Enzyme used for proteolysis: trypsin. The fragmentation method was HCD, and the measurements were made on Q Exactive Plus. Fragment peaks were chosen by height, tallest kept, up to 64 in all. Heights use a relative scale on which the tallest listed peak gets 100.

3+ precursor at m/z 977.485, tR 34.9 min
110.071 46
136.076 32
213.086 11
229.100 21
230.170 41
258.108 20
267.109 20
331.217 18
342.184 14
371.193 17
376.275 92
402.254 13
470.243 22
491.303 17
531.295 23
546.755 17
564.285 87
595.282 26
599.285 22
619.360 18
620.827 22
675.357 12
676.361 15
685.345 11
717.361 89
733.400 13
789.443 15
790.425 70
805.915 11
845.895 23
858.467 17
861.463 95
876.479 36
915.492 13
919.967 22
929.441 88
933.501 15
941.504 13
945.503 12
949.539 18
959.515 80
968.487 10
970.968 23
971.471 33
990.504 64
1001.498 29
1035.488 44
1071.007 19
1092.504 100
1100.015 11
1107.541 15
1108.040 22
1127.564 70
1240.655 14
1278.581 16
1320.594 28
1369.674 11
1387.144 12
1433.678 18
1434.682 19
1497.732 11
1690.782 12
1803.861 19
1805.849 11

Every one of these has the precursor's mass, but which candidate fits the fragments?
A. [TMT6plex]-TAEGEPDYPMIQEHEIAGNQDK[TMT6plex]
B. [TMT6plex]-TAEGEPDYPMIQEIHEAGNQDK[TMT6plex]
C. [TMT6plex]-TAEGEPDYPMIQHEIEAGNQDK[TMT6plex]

[TMT6plex]-TAEGEPDYPMIQEIHEAGNQDK[TMT6plex], option B.

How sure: near certain
Peak identities: {"110.071": "imm. H", "136.076": "imm. Y", "213.086": "int PD", "229.100": "int PM", "230.170": "cleaved tag", "258.108": "int QE", "267.109": "int HE", "331.217": "b1+", "342.184": "int PMI", "371.193": "int IQE", "376.275": "y1+", "402.254": "b2+", "470.243": "int PMIQ", "491.303": "y2+", "531.295": "b3+", "564.285": "y8++", "599.285": "int PMIQE", "619.360": "y3+", "620.827": "y9++", "685.345": "y10++", "717.361": "b5+", "733.400": "y4+", "790.425": "y5+", "805.915": "y12++", "861.463": "y6+", "919.967": "y14++", "929.441": "b7+", "970.968": "b15++", "971.471": "precursor-H2O+++", "990.504": "y7+", "1001.498": "y15++", "1035.488": "b16++", "1071.007": "b17++", "1092.504": "b8+", "1107.541": "y17++", "1108.040": "y17++ 13C", "1127.564": "y8+", "1240.655": "y9+", "1320.594": "b10+", "1433.678": "b11+", "1434.682": "b11+ 13C", "1690.782": "b13+", "1803.861": "b14+"}